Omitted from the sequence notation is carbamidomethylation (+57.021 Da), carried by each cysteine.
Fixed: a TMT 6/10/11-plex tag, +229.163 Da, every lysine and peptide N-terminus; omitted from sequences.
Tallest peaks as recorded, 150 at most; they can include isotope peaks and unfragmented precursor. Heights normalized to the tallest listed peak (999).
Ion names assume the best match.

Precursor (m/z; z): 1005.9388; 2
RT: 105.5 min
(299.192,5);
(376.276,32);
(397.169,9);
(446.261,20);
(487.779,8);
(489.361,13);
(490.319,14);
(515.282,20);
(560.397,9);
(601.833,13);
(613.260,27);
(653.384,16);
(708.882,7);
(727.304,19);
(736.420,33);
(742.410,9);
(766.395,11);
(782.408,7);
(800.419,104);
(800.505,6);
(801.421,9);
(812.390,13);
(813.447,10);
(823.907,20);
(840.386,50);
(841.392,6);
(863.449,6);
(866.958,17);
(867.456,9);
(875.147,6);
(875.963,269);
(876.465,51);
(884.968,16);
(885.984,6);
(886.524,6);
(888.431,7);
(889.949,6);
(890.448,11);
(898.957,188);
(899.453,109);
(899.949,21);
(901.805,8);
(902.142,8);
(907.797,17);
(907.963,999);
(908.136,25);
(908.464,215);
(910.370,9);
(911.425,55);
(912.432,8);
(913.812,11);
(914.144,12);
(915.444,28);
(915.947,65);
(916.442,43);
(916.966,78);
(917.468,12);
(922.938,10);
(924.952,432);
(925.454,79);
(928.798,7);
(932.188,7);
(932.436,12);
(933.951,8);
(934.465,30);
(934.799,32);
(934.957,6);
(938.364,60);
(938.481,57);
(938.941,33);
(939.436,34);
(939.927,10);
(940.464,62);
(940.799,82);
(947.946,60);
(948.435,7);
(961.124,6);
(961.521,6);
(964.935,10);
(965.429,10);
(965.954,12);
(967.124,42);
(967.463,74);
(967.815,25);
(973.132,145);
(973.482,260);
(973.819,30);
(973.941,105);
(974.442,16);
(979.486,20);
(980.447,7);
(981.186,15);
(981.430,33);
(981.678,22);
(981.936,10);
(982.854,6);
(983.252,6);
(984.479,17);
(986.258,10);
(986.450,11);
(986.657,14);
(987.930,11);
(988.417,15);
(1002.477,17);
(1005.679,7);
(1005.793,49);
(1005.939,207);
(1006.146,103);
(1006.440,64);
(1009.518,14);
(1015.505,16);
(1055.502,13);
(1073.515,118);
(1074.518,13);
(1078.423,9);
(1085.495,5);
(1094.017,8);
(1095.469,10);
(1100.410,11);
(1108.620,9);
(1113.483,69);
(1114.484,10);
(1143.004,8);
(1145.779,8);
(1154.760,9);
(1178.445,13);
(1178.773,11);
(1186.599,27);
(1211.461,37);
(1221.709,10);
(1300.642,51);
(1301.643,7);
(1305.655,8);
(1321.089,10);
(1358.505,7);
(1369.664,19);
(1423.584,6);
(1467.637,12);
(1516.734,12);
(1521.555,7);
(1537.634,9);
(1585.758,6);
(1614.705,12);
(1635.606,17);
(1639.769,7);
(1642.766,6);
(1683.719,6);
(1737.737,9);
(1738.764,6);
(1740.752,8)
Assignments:
| m/z | ion |
|---|---|
| 376.276 | y1 |
| 397.169 | b1 |
| 446.261 | b2-H3PO4 |
| 490.319 | y2 |
| 613.260 | b3-H3PO4 |
| 653.384 | y3 |
| 727.304 | b4-H3PO4 |
| 736.420 | y4-CH4SO |
| 782.408 | y4-H2O |
| 800.419 | y4 |
| 801.421 | y4 M+1 |
| 840.386 | b5-H3PO4 |
| 841.392 | b5-H3PO4 M+1 |
| 910.370 | a5 |
| 911.425 | b6-H3PO4 |
| 912.432 | b6-H3PO4 M+1 |
| 915.444 | y5 |
| 938.364 | b5 |
| 938.481 | y6-CH4SO |
| 973.941 | precursor-CH4SO 2+ |
| 974.442 | precursor-CH4SO 2+ M+1 |
| 1002.477 | y6 |
| 1005.939 | precursor 2+ |
| 1006.440 | precursor 2+ M+1 |
| 1009.518 | y7-CH4SO |
| 1055.502 | y7-H2O |
| 1073.515 | y7 |
| 1074.518 | y7 M+1 |
| 1078.423 | b7-H2O |
| 1113.483 | b8-H3PO4 |
| 1114.484 | b8-H3PO4 M+1 |
| 1186.599 | y8 |
| 1211.461 | b8 |
| 1300.642 | y9 |
| 1301.643 | y9 M+1 |
| 1358.505 | b9 |
| 1369.664 | y10-H3PO4 |
| 1423.584 | b10-H3PO4 |
| 1467.637 | y10 |
| 1516.734 | y11-H3PO4 |
| 1521.555 | b10 |
| 1537.634 | b11-H3PO4 |
| 1614.705 | y11 |
| 1635.606 | b11 |
Top candidate: S(+79.97)FS(+79.97)NIASDM(+15.99)YNK [99%]
Modifications: phosphorylation on S1, phosphorylation on S3 and oxidation on M9; Calculated monoisotopic mass: 2009.8613 Da; Error: +0.9 ppm; Matched intensity: 25%; Backbone bonds with an ion: 11 of 11; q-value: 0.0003; From protein: Uncharacterized protein (PF3D7_0108300, Q8I259); Species: Plasmodium falciparum; Neutral mass: 2009.863 Da

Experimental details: The sample analysed here came from Plasmodium falciparum 3D7. Recorded for this sample: strain: 3D7 DiCre PP7-HA:loxP; material: schizonts (saponin-lysed parasite pellet); medium: RPMI 1640 with Albumax II in human erythrocytes; extract: SMOAC phosphopeptide enrichment, basic reversed-phase fractionation; tmt channels: vehicle (DMSO) vs rapamycin-induced PP7 disruption, 5 each; fraction: fraction 4. Proteins were digested with trypsin. Instrument used: Orbitrap Eclipse. Fragmentation used: CID.